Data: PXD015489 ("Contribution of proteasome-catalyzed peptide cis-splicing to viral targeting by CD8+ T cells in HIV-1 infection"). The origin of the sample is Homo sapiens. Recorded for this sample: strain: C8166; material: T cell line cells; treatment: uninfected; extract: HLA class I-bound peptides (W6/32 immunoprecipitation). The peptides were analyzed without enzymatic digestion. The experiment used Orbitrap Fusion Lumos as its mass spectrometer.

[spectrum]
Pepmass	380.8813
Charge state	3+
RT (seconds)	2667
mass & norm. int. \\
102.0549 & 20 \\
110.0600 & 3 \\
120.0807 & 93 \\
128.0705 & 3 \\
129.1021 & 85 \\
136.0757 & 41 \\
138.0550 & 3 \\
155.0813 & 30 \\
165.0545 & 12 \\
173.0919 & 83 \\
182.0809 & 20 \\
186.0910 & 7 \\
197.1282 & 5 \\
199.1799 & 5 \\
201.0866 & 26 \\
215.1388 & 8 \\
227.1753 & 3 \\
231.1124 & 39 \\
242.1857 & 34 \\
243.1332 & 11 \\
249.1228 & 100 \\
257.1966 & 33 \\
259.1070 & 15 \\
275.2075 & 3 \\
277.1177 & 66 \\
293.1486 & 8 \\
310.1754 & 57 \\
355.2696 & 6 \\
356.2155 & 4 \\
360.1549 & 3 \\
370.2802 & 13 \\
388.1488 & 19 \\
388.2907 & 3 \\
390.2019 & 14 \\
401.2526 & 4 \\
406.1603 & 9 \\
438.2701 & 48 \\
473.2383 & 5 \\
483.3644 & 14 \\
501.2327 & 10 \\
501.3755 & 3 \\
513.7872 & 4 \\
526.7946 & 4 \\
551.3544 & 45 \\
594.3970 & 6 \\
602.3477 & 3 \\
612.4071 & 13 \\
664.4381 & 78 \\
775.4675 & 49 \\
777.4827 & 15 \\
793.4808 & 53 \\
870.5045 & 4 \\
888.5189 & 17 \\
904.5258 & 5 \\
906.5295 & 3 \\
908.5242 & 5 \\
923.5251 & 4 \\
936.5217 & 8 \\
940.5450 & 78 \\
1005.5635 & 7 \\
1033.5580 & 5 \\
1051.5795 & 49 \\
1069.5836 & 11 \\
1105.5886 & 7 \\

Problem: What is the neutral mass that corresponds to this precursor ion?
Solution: Taking the proton mass 1.00728 off the m/z and then multiplying by 3 gives 1139.622 Da.

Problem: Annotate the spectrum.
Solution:
ion	m/z
y1	182.08
y2	310.18
y3	438.27
y4	551.35
y5	664.44
y6	793.48
y7	940.55
y8	1069.58
b2	201.09
y2-17	293.15
y6-18	775.47
y7-17	923.53
y8-18	1051.58
a2	173.09
internal-IL-28	199.18
internal-EI-28	215.14
internal-IL	227.18
internal-LK	242.19
internal-EI	243.13
internal-EF-28	249.12
internal-KK	257.20
internal-EF-18	259.11
internal-EF	277.12
internal-ILK	355.27
internal-EIL	356.22
internal-LKK	370.28
internal-EFE-18	388.15
internal-FEI	390.20
internal-EFE	406.16
internal-ILKK	483.36
immonium E	102.05
immonium F	120.08
immonium Y	136.08

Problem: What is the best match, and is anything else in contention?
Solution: {"AEFEILKKY": 0.99}

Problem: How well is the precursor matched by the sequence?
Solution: With a calculated m/z of 380.8815, the error comes to -0.5 ppm.

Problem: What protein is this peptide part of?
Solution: Intraflagellar transport protein 52 homolog (IFT52, Q9Y366), residues 68 to 76.

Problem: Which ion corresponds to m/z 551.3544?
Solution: The peak at m/z 551.3544 is y4: the last 4 residues (LKKY), charge 1+.